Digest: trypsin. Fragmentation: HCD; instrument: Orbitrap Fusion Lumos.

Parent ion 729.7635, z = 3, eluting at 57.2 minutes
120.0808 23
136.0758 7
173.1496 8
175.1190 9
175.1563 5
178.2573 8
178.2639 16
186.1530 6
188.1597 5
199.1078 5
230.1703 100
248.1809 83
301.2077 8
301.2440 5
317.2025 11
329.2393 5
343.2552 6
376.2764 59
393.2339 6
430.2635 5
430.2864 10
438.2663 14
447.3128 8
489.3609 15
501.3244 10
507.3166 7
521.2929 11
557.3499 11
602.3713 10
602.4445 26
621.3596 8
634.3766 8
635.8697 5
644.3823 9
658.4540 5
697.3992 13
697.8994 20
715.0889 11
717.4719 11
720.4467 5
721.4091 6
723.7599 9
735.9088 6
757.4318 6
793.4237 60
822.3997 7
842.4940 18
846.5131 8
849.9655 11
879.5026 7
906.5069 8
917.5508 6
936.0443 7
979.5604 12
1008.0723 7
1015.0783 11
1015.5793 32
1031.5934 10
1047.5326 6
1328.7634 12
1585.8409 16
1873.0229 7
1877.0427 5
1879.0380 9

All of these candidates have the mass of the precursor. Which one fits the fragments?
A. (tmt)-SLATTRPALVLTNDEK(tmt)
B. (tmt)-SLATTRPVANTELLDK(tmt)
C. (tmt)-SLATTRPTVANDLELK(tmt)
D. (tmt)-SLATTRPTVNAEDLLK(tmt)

Option D: (tmt)-SLATTRPTVNAEDLLK(tmt). The b and y ion matches total 10 for A, 13 for B, 14 for C and 21 for D.

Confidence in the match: 0.99
Fragment matches:
- tag ion, 230.17
- b1, 317.20
- y1, 376.28
- b6++, 430.26
- b2, 430.29
- y2, 489.36
- b3, 501.32
- b4, 602.37
- y3, 602.44
- b10++, 635.87
- y4, 717.47
- p-H2O+++, 723.76
- b12++, 735.91
- b13++, 793.42
- b6-NH3, 842.49
- y5, 846.51
- b14++, 849.97
- y14++, 879.50
- b15++, 906.51
- y6, 917.55
- y15++, 936.04
- y7, 1031.59
- y10, 1328.76
- b13, 1585.84